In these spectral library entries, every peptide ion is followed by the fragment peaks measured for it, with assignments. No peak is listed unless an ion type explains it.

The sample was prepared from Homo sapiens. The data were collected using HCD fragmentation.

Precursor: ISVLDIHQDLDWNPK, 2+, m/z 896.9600
(110.072 4) = Imm-H
(129.102 14) = y1-18
(130.086 4) = y1-17
(147.113 11) = y1
(201.123 9) = b2
(226.155 9) = y2-18
(244.165 87) = y2
(282.181 14) = b3-18
(300.194 8) = b3
(358.209 32) = y3
(413.279 7) = b4
(510.294 29) = b5-18
(528.306 14) = b5
(544.288 100) = y4
(772.390 12) = y6
(888.443 35) = p-17^2
(906.499 9) = b8
(998.447 9) = y8-17
(1015.491 13) = y8
(1152.550 47) = y9
(1249.649 33) = b11
(1265.617 14) = y10
(1549.760 14) = b13
Confidence: 99%

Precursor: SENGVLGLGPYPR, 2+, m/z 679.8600
(136.077 14) = Imm-Y
(172.074 6) = int NG
(175.120 4) = y1
(189.088 17) = a2
(217.082 15) = b2
(255.147 2) = y2-17
(271.143 15) = int NGV
(272.173 10) = y2
(331.128 3) = b3
(370.138 7) = b4-18
(388.149 14) = b4
(459.222 14) = a5
(469.208 8) = b5-18
(470.194 8) = b5-17
(487.218 6) = b5
(532.291 11) = y4
(582.291 2) = b6-18
(589.313 49) = y5
(702.397 13) = y6
(742.398 2) = y7-17
(759.420 70) = y7
(872.504 100) = y8
(971.576 6) = y9
(1028.591 13) = y10
(1142.640 12) = y11
Confidence: 99%